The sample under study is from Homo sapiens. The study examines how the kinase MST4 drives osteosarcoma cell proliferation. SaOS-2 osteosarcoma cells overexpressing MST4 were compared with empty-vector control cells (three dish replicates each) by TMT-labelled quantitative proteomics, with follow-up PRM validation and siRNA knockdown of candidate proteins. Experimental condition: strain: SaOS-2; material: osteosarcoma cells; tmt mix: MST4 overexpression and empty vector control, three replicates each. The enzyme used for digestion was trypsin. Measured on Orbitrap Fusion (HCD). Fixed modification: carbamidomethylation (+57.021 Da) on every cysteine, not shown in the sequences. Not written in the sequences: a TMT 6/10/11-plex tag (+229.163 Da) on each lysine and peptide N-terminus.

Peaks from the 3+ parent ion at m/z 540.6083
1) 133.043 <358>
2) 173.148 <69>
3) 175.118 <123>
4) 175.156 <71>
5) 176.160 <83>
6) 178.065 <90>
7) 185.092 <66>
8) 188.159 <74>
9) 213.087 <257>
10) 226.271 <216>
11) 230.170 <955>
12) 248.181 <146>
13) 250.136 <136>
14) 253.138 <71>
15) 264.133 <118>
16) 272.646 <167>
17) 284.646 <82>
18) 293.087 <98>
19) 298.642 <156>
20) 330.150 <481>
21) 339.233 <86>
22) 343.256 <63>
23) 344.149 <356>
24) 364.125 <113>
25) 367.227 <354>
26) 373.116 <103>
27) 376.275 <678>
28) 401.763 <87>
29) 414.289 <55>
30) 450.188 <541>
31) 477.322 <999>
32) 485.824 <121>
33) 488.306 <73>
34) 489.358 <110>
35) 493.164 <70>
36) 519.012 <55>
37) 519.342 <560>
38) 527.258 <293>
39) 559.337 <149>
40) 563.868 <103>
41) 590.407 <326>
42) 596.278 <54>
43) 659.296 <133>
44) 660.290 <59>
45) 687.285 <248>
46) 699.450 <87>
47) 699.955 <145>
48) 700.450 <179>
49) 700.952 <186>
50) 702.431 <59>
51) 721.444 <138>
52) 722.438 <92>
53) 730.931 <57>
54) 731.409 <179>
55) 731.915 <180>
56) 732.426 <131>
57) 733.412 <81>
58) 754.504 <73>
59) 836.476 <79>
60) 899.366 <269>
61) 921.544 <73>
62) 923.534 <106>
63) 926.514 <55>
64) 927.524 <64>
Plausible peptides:
#1 HCCPDMITK [0.99]
PTMs: only the fixed ones | Elemental formula: C62[13C]8H116N16[15N]2O19S3 | Monoisotopic mass: 1618.8035 Da | Error: -0.3 ppm | Bonds covered: 8 of 8 | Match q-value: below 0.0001 | Source protein: Zinc finger protein 280C (ZNF280C, Q8ND82) | Species: Homo sapiens | Measured neutral mass: 1618.803 Da
Assigned peaks:
* 477.32 = y2
* 230.17 = cleaved tag
* 376.28 = y1
* 450.19 = b5^2
* 133.04 = imm(C(cam))
* 344.15 = b3^2
* 367.23 = b1
* 590.41 = y3
* 527.26 = b2
* 899.37 = b5
* 687.29 = b3
* 721.44 = y4
* 659.30 = a3
* 264.13 = b2^2
* 373.12 = int. CPD
* 339.23 = a1
* 836.48 = y5